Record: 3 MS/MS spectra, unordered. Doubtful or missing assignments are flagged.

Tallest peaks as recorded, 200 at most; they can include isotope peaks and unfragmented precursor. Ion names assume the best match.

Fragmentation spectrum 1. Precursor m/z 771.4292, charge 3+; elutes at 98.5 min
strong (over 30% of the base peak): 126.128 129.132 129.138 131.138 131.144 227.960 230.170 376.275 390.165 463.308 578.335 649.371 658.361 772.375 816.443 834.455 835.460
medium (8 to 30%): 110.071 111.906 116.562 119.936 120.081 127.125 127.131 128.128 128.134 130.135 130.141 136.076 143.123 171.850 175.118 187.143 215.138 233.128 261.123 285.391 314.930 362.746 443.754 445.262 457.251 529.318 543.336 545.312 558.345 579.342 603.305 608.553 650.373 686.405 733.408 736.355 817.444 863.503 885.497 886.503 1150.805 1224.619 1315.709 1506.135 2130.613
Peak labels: {"376.275": "y1 +K[+229.1629]", "463.308": "y2 +S", "578.335": "y3 +D", "649.371": "y4 +A", "863.503": "y6 +TL", "529.318": "b3 +[+229.1629]-AVE", "733.408": "b5 +FG", "834.455": "b6 +T", "816.443": "b6-18", "390.165": "internal PYE", "120.081": "imm(F)", "136.076": "imm(Y)", "230.170": "whole tag", "126.128": "reporter ion", "127.125": "reporter ion", "127.131": "reporter ion", "128.128": "reporter ion", "128.134": "reporter ion", "129.132": "reporter ion", "129.138": "reporter ion", "130.135": "reporter ion", "130.141": "reporter ion", "131.138": "reporter ion", "131.144": "reporter ion", "579.342": "y3 M+1", "650.373": "y4 M+1", "817.444": "b6-18 M+1", "835.460": "b6 M+1"}
Peptide: [+229.1629]-AVEFGTPYELLTLADSK[+229.1629] 0.98
Calculated mass: 2311.2717 Da; Mass error: -2.6 ppm; Explained intensity: 56%

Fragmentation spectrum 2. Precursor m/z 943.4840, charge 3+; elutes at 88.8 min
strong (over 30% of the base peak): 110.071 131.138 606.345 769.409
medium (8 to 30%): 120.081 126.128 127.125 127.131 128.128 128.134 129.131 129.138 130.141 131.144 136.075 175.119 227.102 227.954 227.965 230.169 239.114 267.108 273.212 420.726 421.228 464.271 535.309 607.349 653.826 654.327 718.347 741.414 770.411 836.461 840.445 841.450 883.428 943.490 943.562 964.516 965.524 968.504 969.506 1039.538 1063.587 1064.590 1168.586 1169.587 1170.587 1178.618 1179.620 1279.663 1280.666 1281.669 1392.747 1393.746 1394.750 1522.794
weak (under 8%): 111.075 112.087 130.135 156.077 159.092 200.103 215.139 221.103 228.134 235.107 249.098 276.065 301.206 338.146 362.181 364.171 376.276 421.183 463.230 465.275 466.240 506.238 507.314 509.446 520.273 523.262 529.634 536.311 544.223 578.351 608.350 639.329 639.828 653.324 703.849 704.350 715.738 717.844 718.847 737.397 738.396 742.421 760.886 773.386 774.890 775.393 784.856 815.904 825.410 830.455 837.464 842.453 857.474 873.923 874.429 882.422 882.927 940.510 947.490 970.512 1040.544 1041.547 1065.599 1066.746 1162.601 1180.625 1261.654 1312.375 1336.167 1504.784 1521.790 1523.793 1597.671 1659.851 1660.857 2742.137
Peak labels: no ion series assigned
Peptide: not identified

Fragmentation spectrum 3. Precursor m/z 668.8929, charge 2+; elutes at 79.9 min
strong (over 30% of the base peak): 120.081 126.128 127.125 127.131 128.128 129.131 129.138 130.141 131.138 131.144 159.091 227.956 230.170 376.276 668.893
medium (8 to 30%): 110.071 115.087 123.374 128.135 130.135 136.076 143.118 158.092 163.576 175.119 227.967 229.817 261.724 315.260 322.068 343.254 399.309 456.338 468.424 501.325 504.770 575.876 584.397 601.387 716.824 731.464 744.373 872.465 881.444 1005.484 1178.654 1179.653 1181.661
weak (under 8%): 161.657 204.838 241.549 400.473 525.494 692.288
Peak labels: {"175.119": "y1 +R", "881.444": "y8", "343.254": "b1 +[+229.1629]-L", "456.338": "b2 +L", "584.397": "b3 +Q", "731.464": "b4 +F", "158.092": "y1-17", "315.260": "a1", "668.893": "parent^2", "120.081": "imm(F)", "230.170": "whole tag", "126.128": "reporter ion", "127.125": "reporter ion", "127.131": "reporter ion", "128.128": "reporter ion", "128.135": "reporter ion", "129.131": "reporter ion", "129.138": "reporter ion", "130.135": "reporter ion", "130.141": "reporter ion", "131.138": "reporter ion", "131.144": "reporter ion"}
Peptide: [+229.1629]-LLQFVTGSSR 0.70

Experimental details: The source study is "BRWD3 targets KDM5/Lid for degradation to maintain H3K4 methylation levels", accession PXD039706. Material from Drosophila melanogaster was analysed. Sample details: material: embryos; time: 18-24 h after egg laying; extract: anti-HA immunoprecipitation; mixed conditions: BRWD3-HA IP and Oregon-R control IP, 3 replicates each. Digestion of the proteins employed trypsin. Tandem mass spectra were obtained on Orbitrap Fusion by means of HCD fragmentation.